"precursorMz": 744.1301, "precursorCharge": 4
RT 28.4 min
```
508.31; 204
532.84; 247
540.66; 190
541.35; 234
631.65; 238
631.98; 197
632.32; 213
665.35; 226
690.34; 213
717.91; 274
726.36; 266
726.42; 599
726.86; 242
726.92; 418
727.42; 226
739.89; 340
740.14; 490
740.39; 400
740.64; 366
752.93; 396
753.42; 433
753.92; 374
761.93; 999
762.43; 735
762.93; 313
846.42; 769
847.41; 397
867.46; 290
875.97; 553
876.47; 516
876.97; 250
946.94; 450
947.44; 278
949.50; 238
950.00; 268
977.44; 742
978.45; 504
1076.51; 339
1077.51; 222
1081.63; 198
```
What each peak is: 690.34 (y5); 846.42 (y7); 977.44 (y8); 1076.51 (y9); 946.94 (y17(2+)); 631.65 (y17(3+)); 1081.63 (b11); 541.35 (b11(2+)); 726.42 (b15(2+)); 875.97 (b18(2+)); 950.00 (b19(2+)); 761.93 (b16(2+) or y13(2+)); 739.89 (parent-18(4+)); 847.41 (y7 isotope); 978.45 (y8 isotope); 1077.51 (y9 isotope)
Leading candidate: QGGAKRVIISAPSADAPMFVMGVNHEKY
Match confidence: 90%
Also possible: none close
Modified residues: none | Calculated mass: 2972.5001 Da | Precursor mass error: -2.9 ppm | Share of listed intensity explained: 48% | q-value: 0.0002 | Protein: Glyceraldehyde-3-phosphate dehydrogenase (GAPDH, P04406) | Location: 113-140

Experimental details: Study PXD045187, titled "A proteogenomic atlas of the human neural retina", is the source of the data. In terms of species, the sample is from Homo sapiens. Recorded for this sample: material: neural retina; clinical group: healthy (no visual impairment). Cleaved with chymotrypsin. What were the spectra measured on? timsTOF Pro 2. The fragment scans are low resolution (about ±0.5 m/z).